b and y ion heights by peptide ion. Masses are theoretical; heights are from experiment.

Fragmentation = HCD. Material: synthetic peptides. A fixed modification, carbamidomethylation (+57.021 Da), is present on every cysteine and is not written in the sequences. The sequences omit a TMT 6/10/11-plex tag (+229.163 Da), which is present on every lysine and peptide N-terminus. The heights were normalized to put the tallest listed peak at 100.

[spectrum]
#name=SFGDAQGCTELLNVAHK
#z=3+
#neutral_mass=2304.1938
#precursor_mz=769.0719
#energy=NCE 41
Ion m/z | Intensity (%) | assignment
:--- | :--- | :---
257.171 | 19 | y2(2+)
292.690 | 5 | y3(2+)
317.202 | 14 | b1
342.224 | 2 | y4(2+)
376.276 | 84 | y1
399.245 | 2 | y5(2+)
464.271 | 10 | b2
512.329 | 2 | y7(2+)
513.335 | 55 | y2
521.292 | 10 | b3
584.372 | 45 | y3
636.319 | 100 | b4
683.440 | 11 | y4
707.356 | 42 | b5
797.483 | 14 | y5
835.415 | 37 | b6
892.436 | 25 | b7
910.567 | 6 | y6
1023.651 | 2 | y7
1052.467 | 7 | b8
1153.515 | 3 | b9
1282.557 | 9 | b10
1395.641 | 2 | b11

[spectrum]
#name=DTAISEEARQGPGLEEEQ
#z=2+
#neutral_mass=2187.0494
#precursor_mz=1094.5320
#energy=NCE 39
Ion m/z | Intensity (%) | assignment
:--- | :--- | :---
147.076 | 3 | y1
276.119 | 1 | y2
345.197 | 100 | b1
446.245 | 59 | b2
517.282 | 92 | b3
601.814 | 11 | b9(2+)
630.366 | 48 | b4
665.844 | 2 | b10(2+)
694.354 | 4 | b11(2+)
717.398 | 20 | b5
771.391 | 7 | b13(2+)
801.362 | 8 | y7
827.934 | 4 | b14(2+)
846.441 | 20 | b6
892.455 | 8 | b15(2+)
956.976 | 7 | b16(2+)
975.483 | 22 | b7
986.443 | 3 | y9
1021.497 | 6 | b17(2+)
1046.520 | 11 | b8
1142.544 | 5 | y10
1202.621 | 3 | b9
1213.581 | 19 | y11
1342.623 | 8 | y12
1471.666 | 5 | y13
1558.698 | 12 | y14
1671.782 | 5 | y15
1742.819 | 3 | y16
1843.867 | 10 | y17

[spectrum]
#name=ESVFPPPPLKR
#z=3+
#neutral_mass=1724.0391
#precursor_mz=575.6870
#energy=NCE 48
Ion m/z | Intensity (%) | assignment
:--- | :--- | :---
175.119 | 26 | y1
359.213 | 33 | b1
371.760 | 5 | y4(2+)
420.287 | 16 | y5(2+)
446.245 | 93 | b2
468.813 | 17 | y6(2+)
532.377 | 2 | y2
545.313 | 100 | b3
645.461 | 1 | y3
692.382 | 53 | b4
742.514 | 11 | y4
839.566 | 18 | y5
936.619 | 12 | y6
1033.672 | 7 | y7

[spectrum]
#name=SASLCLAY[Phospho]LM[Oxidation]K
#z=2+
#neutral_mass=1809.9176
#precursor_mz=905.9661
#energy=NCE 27
Ion m/z | Intensity (%) | assignment
:--- | :--- | :---
317.202 | 54 | b1
376.276 | 100 | y1
388.239 | 63 | b2
475.271 | 45 | b3
523.311 | 28 | y2
588.355 | 81 | b4
636.395 | 30 | y3
748.386 | 53 | b5
861.470 | 61 | b6
879.425 | 34 | y4
932.507 | 44 | b7
950.462 | 35 | y5
1063.546 | 22 | y6
1175.537 | 20 | b8
1223.577 | 21 | y7
1288.621 | 20 | b9
1336.661 | 10 | y8
1423.693 | 14 | y9

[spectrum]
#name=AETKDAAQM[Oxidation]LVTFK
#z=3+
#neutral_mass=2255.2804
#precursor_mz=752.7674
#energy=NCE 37
Ion m/z | Intensity (%) | assignment
:--- | :--- | :---
301.207 | 13 | b1
376.276 | 44 | y1
430.250 | 15 | b2
444.781 | 6 | b4(2+)
502.295 | 100 | b5(2+)
523.344 | 41 | y2
531.298 | 4 | b3
537.813 | 30 | b6(2+)
573.332 | 44 | b7(2+)
624.392 | 84 | y3
637.361 | 94 | b8(2+)
710.879 | 23 | b9(2+)
723.460 | 42 | y4
767.421 | 11 | b10(2+)
816.955 | 7 | b11(2+)
836.544 | 22 | y5
867.479 | 1 | b12(2+)
978.547 | 1 | y13(2+)
1003.582 | 13 | b5
1074.620 | 5 | b6
1145.657 | 8 | b7
1253.713 | 2 | y9
1273.715 | 5 | b8
1881.019 | 2 | b13

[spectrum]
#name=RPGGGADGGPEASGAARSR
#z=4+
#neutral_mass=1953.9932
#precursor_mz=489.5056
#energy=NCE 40
Ion m/z | Intensity (%) | assignment
:--- | :--- | :---
175.119 | 15 | y1
193.639 | 3 | b1(2+)
245.148 | 1 | y4(2+)
262.151 | 4 | y2
280.667 | 2 | y5(2+)
309.178 | 3 | y6(2+)
327.698 | 3 | b5(2+)
334.509 | 5 | y10(3+)
352.694 | 9 | y7(2+)
363.216 | 3 | b6(2+)
386.271 | 4 | b1
388.212 | 24 | y8(2+)
420.730 | 64 | b7(2+)
449.241 | 18 | b8(2+)
452.733 | 9 | y9(2+)
477.751 | 100 | b9(2+)
501.260 | 14 | y10(2+)
526.278 | 6 | b10(2+)
529.771 | 7 | y11(2+)
558.281 | 42 | y12(2+)
590.799 | 28 | b11(2+)
615.795 | 10 | y13(2+)
617.348 | 5 | y6
626.318 | 3 | b12(2+)
654.388 | 2 | b5
698.344 | 2 | b14(2+)
704.380 | 7 | y7
736.845 | 2 | y17(2+)
775.417 | 5 | y8
785.372 | 3 | y18(2+)
840.453 | 3 | b7
954.495 | 5 | b9

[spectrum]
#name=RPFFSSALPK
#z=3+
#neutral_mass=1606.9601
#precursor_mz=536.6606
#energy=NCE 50
Ion m/z | Intensity (%) | assignment
:--- | :--- | :---
193.639 | 4 | b1(2+)
237.168 | 10 | y2(2+)
242.166 | 1 | b2(2+)
315.700 | 5 | b3(2+)
376.276 | 85 | y1
386.271 | 33 | b1
389.234 | 4 | b4(2+)
432.750 | 11 | b5(2+)
473.328 | 100 | y2
476.266 | 12 | b6(2+)
483.324 | 2 | b2
511.785 | 2 | b7(2+)
630.393 | 5 | b3
657.450 | 1 | y4
777.461 | 3 | b4
864.493 | 4 | b5
951.525 | 10 | b6
1022.562 | 3 | b7

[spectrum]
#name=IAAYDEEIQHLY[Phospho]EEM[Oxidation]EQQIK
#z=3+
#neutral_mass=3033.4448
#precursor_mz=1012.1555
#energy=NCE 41
Ion m/z | Intensity (%) | assignment
:--- | :--- | :---
343.254 | 45 | b1
376.276 | 100 | y1
414.291 | 40 | b2
485.328 | 42 | b3
489.360 | 40 | y2
617.418 | 20 | y3
648.392 | 24 | b4
700.356 | 8 | b10(2+)
745.477 | 10 | y4
756.898 | 4 | b11(2+)
763.419 | 62 | b5
874.520 | 7 | y5
878.413 | 4 | b12(2+)
892.461 | 38 | b6
1021.504 | 87 | b7
1134.588 | 28 | b8
1262.647 | 29 | b9

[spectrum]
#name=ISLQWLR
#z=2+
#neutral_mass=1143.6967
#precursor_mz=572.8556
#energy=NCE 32
Ion m/z | Intensity (%) | assignment
:--- | :--- | :---
175.119 | 86 | y1
288.203 | 6 | y2
343.254 | 34 | b1
430.286 | 14 | b2
474.282 | 6 | y3
543.370 | 22 | b3
602.341 | 8 | y4
671.429 | 100 | b4
715.425 | 9 | y5
802.457 | 67 | y6
857.508 | 71 | b5
970.592 | 40 | b6

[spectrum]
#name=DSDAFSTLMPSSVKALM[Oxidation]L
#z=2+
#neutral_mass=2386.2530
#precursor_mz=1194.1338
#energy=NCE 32
Ion m/z | Intensity (%) | assignment
:--- | :--- | :---
345.197 | 26 | b1
432.229 | 9 | b2
547.256 | 100 | b3
618.293 | 40 | b4
765.362 | 55 | b5
820.516 | 18 | y5
852.394 | 30 | b6
953.441 | 38 | b7
963.008 | 49 | b14(2+)
998.527 | 66 | b15(2+)
1006.617 | 6 | y7
1055.069 | 82 | b16(2+)
1066.525 | 72 | b8
1093.649 | 4 | y8
1128.586 | 19 | b17(2+)
1190.702 | 72 | y9
1197.566 | 94 | b9
1321.742 | 19 | y10
1434.826 | 7 | y11
1622.906 | 5 | y13

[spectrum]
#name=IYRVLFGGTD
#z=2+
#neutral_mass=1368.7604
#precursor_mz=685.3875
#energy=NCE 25
Ion m/z | Intensity (%) | assignment
:--- | :--- | :---
235.092 | 13 | y2
343.254 | 39 | b1
349.135 | 9 | y4
437.789 | 22 | b5(2+)
496.204 | 22 | y5
511.323 | 30 | b6(2+)
539.834 | 19 | b7(2+)
568.345 | 6 | b8(2+)
609.288 | 8 | y6
618.869 | 100 | b9(2+)
708.356 | 7 | y7
874.571 | 15 | b5
1021.640 | 11 | b6
1027.521 | 23 | y9

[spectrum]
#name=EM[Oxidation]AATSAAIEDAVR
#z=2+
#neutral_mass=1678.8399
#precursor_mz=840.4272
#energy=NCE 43
Ion m/z | Intensity (%) | assignment
:--- | :--- | :---
175.119 | 69 | y1
274.187 | 7 | y2
345.224 | 100 | y3
359.213 | 41 | b1
460.251 | 20 | y4
506.248 | 6 | b2
577.285 | 6 | b3
589.294 | 4 | y5
648.322 | 5 | b4
702.378 | 2 | y6
749.370 | 2 | b5
773.415 | 7 | y7
836.402 | 3 | b6
844.452 | 10 | y8
907.439 | 3 | b7
931.484 | 14 | y9
978.476 | 5 | b8
1032.532 | 5 | y10
1103.569 | 5 | y11
1174.606 | 8 | y12

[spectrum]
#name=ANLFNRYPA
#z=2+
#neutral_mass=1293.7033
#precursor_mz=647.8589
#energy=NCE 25
Ion m/z | Intensity (%) | assignment
:--- | :--- | :---
187.108 | 49 | y2
301.207 | 23 | b1
350.171 | 12 | y3
415.250 | 12 | b2
473.277 | 100 | b6(2+)
528.334 | 20 | b3
554.809 | 78 | b7(2+)
603.335 | 19 | b8(2+)
620.315 | 7 | y5
675.403 | 18 | b4
767.383 | 13 | y6
789.446 | 7 | b5
880.468 | 7 | y7
994.510 | 17 | y8